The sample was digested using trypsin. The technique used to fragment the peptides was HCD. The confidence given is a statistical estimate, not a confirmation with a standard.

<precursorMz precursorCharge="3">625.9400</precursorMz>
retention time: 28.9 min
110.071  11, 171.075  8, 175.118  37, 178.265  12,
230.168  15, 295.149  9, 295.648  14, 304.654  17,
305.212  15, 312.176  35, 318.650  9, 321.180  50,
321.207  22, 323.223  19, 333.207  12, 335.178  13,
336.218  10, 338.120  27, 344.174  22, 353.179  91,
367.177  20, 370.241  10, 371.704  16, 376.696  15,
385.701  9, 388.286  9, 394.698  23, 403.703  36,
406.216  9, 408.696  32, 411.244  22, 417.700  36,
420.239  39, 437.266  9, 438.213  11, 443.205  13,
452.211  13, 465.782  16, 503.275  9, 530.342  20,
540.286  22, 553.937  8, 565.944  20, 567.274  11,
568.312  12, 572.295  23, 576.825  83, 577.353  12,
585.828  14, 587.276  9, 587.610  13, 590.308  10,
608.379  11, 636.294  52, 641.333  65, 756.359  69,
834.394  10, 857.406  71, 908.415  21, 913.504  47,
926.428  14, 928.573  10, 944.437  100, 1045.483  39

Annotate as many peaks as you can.
110.07: immonium H, 175.12: y1, 295.15: y2-17, 305.21: whole tag, 312.18: y2, 411.24: y3, 420.24: b1, 503.28: b2-64, 540.29: y4, 567.27: b2, 636.29: b3-98, 641.33: y5, 756.36: y6, 834.39: b5-98, 857.41: y7, 926.43: y8-18, 944.44: y8, 1045.48: y9

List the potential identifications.
  [+304.2071]-DM[+15.9949]S[+79.9663]PTSTDTEVHR (0.99)

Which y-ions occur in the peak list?
y1, y2, y3, y4, y5, y6, y7, y8 and y9.

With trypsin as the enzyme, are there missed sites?
The peptide contains none.

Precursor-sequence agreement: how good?
Calc. m/z 625.9420, error -3.2 ppm.

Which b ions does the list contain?
b1 and b2.